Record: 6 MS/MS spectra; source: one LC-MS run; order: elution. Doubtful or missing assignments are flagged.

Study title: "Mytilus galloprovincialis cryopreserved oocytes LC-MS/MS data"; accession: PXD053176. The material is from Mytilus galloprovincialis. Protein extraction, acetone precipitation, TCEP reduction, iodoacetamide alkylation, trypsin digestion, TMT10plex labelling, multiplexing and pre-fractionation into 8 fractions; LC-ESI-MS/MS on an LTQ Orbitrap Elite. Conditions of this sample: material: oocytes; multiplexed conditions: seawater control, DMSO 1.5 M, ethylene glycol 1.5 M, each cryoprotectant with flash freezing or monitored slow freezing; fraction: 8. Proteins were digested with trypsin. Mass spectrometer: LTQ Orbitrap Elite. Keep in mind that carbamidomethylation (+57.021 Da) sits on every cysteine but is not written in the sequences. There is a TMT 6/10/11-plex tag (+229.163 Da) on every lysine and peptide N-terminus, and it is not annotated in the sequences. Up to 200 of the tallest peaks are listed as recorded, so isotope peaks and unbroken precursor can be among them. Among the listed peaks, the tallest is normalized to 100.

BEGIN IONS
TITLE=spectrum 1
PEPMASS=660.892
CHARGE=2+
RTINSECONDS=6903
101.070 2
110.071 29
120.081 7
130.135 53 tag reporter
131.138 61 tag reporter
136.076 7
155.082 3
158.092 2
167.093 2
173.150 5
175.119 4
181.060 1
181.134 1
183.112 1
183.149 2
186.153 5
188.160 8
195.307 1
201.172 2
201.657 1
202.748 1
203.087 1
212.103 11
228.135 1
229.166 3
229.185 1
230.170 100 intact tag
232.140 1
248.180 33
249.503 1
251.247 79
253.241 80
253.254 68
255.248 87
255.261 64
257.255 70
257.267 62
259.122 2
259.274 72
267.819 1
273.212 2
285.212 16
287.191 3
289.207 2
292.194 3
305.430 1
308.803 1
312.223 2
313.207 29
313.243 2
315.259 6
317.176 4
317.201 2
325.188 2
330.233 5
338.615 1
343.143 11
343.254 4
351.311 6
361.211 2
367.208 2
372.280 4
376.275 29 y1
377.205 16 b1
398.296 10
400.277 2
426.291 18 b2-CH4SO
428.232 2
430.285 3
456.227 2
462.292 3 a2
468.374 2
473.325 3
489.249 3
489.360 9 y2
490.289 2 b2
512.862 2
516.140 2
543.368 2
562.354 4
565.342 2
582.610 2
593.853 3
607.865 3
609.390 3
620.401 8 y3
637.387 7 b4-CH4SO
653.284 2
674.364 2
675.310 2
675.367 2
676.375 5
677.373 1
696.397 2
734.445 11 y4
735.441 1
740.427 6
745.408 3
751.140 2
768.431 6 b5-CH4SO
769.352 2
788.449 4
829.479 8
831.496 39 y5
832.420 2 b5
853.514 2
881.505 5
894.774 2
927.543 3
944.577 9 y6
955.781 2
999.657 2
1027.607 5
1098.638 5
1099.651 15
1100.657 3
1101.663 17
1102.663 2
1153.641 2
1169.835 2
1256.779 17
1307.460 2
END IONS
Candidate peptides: {"M[Oxidation]LPNMLK": "strong, 90%"}
Modified residues: oxidation on M1; Formula: C53[13C]8H107N11[15N]2O14S2; Share of listed intensity explained: 27%; Bonds covered: 6 of 6; Taxon: Mytilus galloprovincialis; Residues the ladder does not order: none

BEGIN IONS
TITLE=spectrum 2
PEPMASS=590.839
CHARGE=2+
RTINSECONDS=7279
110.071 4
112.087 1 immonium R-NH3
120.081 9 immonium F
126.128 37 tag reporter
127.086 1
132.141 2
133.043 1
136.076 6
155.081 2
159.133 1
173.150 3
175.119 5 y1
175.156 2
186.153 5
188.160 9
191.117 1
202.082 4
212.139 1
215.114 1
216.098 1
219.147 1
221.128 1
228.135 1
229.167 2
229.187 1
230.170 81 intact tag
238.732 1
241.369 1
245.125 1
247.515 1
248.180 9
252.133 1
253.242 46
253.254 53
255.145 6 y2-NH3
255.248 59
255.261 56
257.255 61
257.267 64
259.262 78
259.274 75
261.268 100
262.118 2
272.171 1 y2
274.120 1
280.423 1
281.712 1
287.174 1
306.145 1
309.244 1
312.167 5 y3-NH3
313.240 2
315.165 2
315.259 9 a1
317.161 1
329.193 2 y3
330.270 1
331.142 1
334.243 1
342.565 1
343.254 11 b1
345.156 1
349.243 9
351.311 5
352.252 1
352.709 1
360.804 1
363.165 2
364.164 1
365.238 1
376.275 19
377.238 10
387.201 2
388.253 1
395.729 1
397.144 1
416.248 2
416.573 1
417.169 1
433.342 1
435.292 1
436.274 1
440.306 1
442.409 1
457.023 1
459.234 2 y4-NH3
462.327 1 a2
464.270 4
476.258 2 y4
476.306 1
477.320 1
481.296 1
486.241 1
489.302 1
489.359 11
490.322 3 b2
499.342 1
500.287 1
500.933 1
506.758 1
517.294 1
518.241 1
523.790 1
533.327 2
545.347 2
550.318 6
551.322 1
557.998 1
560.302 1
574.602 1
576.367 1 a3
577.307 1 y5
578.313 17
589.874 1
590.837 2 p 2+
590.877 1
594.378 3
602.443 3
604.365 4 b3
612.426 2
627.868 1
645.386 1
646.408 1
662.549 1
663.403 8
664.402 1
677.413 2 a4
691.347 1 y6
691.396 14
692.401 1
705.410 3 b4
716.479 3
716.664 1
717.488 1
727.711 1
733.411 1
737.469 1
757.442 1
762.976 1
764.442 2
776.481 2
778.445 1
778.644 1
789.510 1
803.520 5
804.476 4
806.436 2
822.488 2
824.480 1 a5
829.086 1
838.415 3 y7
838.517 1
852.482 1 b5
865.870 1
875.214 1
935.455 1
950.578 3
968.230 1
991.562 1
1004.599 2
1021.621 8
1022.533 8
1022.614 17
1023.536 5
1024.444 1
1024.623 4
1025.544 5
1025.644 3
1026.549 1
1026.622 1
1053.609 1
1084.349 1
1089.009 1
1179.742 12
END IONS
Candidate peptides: {"IFNTFGPR": "strong, 90%"}
Modified residues: only the fixed ones; Formula: C53[13C]4H86N13[15N]O13; Share of listed intensity explained: 17%; Bonds covered: 7 of 7; Residues the ladder does not order: none

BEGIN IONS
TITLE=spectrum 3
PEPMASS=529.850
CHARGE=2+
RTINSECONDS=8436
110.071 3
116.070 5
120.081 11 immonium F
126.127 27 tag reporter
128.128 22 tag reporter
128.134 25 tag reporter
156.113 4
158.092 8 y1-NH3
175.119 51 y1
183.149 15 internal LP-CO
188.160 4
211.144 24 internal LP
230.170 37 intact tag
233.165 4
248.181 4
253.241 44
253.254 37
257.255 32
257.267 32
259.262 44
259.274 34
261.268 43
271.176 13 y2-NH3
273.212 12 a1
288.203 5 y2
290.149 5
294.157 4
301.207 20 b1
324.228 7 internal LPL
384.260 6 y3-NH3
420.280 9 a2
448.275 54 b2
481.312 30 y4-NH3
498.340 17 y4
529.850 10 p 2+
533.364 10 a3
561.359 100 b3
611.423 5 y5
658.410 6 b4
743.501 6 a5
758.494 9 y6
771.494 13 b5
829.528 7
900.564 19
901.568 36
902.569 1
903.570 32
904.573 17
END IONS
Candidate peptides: {"AFLPLLR": "weak, 50%", "AFLPLIR": "weak, 50%"}
Mass alone cannot separate the I and L versions.

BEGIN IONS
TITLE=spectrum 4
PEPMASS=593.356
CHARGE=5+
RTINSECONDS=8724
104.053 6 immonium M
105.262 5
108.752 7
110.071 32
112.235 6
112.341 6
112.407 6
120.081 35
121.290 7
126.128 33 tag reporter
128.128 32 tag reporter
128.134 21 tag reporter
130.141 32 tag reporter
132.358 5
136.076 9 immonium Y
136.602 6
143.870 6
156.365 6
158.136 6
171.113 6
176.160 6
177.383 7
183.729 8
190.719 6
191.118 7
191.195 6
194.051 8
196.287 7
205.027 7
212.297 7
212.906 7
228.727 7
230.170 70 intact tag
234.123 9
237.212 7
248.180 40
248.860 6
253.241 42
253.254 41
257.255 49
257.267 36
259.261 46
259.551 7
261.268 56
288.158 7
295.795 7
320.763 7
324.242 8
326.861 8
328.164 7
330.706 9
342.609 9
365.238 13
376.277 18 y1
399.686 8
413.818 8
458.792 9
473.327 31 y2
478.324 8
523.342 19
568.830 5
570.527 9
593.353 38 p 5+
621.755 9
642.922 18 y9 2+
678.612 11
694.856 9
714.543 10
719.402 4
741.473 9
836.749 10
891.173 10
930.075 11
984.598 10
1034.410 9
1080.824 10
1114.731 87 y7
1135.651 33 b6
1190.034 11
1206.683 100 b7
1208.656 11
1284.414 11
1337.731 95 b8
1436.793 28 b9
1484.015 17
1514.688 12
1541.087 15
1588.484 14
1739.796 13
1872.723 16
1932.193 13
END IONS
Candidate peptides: {"KQADYAAMVELAVGAGVKPK": "strong, 90%"}
Modified residues: only the fixed ones; Formula: C123[13C]16H232N28[15N]4O35S; Share of listed intensity explained: 41%; Bonds covered: 8 of 19; Taxon: Mytilus galloprovincialis; Residues the ladder does not order: K1-A6, E10-L11, A12-V13, G14-K18

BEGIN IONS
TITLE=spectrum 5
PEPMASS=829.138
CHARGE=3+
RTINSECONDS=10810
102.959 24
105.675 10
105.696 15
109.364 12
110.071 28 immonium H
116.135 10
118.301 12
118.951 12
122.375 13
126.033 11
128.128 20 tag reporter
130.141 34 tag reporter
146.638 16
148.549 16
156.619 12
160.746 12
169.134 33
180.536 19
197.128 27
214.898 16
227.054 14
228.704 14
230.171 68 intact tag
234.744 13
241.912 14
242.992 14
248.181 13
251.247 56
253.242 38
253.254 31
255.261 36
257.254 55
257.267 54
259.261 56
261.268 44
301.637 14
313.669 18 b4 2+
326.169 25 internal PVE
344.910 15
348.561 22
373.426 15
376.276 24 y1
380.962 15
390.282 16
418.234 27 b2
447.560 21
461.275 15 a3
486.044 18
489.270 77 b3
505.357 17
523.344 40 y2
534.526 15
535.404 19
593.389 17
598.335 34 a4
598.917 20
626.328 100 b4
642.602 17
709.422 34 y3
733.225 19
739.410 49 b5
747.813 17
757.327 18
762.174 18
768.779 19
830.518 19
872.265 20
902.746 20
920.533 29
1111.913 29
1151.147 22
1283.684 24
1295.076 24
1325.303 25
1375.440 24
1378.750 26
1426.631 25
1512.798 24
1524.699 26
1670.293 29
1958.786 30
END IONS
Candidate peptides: {"GMAHLPVESLATGGLLWFK": "strong, 90%"}
Modified residues: only the fixed ones; Formula: C111[13C]8H187N25[15N]2O28S; Share of listed intensity explained: 29%; Bonds covered: 7 of 18; Taxon: Mytilus galloprovincialis; Residues the ladder does not order: G1-M2, P6-L16

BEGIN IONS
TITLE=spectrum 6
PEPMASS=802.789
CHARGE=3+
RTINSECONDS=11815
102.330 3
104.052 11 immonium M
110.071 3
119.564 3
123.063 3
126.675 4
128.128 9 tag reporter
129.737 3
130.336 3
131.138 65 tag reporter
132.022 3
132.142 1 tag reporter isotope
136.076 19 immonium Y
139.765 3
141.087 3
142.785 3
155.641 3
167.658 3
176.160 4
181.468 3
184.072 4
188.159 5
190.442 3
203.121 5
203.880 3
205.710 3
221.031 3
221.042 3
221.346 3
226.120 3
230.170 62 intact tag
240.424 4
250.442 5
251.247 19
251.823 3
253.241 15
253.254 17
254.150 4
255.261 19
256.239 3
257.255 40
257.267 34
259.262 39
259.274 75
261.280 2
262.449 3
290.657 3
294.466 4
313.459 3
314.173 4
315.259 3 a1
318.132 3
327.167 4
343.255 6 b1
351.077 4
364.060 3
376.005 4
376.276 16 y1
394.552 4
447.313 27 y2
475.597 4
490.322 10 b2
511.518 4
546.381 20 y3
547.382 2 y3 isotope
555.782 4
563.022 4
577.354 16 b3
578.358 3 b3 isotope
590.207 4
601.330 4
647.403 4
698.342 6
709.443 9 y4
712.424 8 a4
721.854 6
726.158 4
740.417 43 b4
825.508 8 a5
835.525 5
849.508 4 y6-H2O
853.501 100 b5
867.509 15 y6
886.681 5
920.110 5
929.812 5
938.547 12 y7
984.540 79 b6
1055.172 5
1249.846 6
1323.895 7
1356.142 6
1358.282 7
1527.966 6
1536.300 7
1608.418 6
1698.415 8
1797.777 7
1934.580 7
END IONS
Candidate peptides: {"LFSYLMVGSGALAGTYVAK": "very strong, 99%"}
Modified residues: only the fixed ones; Formula: C107[13C]8H182N22[15N]2O29S; Share of listed intensity explained: 51%; Bonds covered: 12 of 18; Taxon: Mytilus galloprovincialis; Residues the ladder does not order: V7-L12, G14-T15